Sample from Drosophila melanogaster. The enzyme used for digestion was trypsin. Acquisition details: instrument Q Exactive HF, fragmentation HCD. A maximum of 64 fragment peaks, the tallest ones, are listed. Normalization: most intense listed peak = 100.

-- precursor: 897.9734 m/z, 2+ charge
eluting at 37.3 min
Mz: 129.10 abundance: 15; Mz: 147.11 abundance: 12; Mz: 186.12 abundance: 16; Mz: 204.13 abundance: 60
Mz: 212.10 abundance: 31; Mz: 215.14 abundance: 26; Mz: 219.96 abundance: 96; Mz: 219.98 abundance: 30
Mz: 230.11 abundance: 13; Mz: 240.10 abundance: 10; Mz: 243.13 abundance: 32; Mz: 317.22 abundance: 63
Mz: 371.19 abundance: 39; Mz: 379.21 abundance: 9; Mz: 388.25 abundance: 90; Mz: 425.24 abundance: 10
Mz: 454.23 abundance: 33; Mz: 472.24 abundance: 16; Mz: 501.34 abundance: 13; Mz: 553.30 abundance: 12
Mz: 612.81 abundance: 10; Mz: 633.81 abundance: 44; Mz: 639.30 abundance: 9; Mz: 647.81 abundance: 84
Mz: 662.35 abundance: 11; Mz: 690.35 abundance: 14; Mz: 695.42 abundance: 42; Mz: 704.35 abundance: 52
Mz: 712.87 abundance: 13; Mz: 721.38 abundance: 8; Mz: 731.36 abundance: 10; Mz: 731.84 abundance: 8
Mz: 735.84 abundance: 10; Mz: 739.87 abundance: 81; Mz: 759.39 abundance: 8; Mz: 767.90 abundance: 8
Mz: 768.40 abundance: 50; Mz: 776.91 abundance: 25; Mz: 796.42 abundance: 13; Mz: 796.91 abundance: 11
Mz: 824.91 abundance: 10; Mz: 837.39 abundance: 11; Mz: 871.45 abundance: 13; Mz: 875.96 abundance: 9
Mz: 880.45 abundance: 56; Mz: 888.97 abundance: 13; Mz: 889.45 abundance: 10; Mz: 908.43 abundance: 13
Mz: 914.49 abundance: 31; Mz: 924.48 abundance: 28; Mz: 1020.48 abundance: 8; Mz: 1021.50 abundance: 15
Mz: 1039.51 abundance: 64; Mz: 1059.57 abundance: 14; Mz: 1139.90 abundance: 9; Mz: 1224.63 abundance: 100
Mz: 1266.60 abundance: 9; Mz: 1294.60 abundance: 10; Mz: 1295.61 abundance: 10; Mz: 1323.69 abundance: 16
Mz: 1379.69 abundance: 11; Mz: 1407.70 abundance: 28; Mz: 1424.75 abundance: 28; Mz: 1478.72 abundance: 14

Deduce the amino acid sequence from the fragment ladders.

Converting the precursor at m/z 897.9734 (2+) to neutral mass gives 1793.932 Da.

y series read C-terminus first; origin at water plus a proton (19.018):
y1 147.11: +128.09 = K
y2 204.13: +57.02 = G
y3 317.22: +113.09 = L/I
y4 388.25: +71.03 = A
y5 501.34: +113.09 = L/I
y7 695.42: +194.08 = a gap that may be G + H (this step gives no order)
y9 924.48: +229.06 = a gap that may be D + N (this step gives no order)
y10 1039.51: +115.03 = D
y11 1224.63: +185.12 = K(+57.02)
y12 1323.69: +99.06 = V
y13 1424.75: +101.06 = T
The last y ion falls 370.19 short of MH+, which corresponds to a stretch of undetermined residues

We read the b series from the N-terminus, starting from a proton (1.007):
b2 243.13: +242.12 = a gap that may be E + L/I, or K + N (this step gives no order)
b3 371.19: +128.06 = Q
b4 472.24: +101.05 = T
b ion 871.45: +399.21 = a stretch of undetermined residues
b ion 1294.60: +423.15 = a stretch of undetermined residues
b ion 1407.70: +113.10 = L/I

From these steps alone: [gap 242.12]QTVK[+57.0215]D[gap 229.06][gap 194.08]LALGK. Each L may be isoleucine.

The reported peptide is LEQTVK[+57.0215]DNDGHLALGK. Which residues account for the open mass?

LE accounts for the 242.12 gap (calc. 242.127).
ND accounts for the 229.06 gap (calc. 229.070).
GH accounts for the 194.08 gap (calc. 194.080).
The whole peptide comes to 1793.927 Da, against 1793.932 measured.

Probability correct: 90%
Peak identities: 129.10 -> y1-18, 147.11 -> y1, 186.12 -> y2-18, 204.13 -> y2, 212.10 -> int. QT-18, 215.14 -> a2, 230.11 -> int. QT, 243.13 -> b2, 317.22 -> y3, 371.19 -> b3, 379.21 -> int. GHLA, 388.25 -> y4, 454.23 -> b4-18, 472.24 -> b4, 501.34 -> y5, 553.30 -> b5-18, 612.81 -> y11^2, 639.30 -> b11-17^2, 647.81 -> b11^2, 662.35 -> y12^2, 695.42 -> y7, 704.35 -> b12^2, 712.87 -> y13^2, 731.36 -> b13-17^2, 739.87 -> b13^2, 767.90 -> y14-18^2, 768.40 -> y14-17^2, 776.91 -> y14^2, 796.42 -> b14^2, 824.91 -> b15^2, 871.45 -> b7, 888.97 -> p-18^2, 889.45 -> p-17^2, 924.48 -> y9, 1021.50 -> y10-18, 1039.51 -> y10, 1224.63 -> y11, 1266.60 -> a11, 1294.60 -> b11, 1323.69 -> y12, 1379.69 -> a12, 1407.70 -> b12, 1424.75 -> y13, 1478.72 -> b13